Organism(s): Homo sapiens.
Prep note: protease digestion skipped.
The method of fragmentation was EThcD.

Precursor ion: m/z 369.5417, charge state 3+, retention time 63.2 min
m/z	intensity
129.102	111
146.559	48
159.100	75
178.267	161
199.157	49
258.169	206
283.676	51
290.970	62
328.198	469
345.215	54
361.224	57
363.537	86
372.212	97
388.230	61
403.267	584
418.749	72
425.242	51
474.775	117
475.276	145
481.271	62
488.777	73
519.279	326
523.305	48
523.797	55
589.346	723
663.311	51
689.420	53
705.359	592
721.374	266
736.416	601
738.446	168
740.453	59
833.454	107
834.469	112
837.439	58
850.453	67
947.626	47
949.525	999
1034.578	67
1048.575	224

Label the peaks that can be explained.
y(3)+ +NVR: 388.23
y(5)+ +WF: 721.37
y(6)++ +K: 425.24
y(7)++ +V: 474.78
z(1)+ +R: 159.10
z(2)+ +V: 258.17
z(3)+ +N: 372.21
z(4)+ +F: 519.28
z(5)+ +W: 705.36
z(6)+ +K: 833.45
c(4)+: 403.27
c(5)+ +W: 589.35
c(6)+ +F: 736.42
c(7)+ +N: 850.45
c(8)+ +V: 949.53
z(8)+H+: 1034.58
precursor-H2O+++: 363.54

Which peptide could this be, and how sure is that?
GTVKWFNVR
How sure: almost certain, 99%
Close rivals: none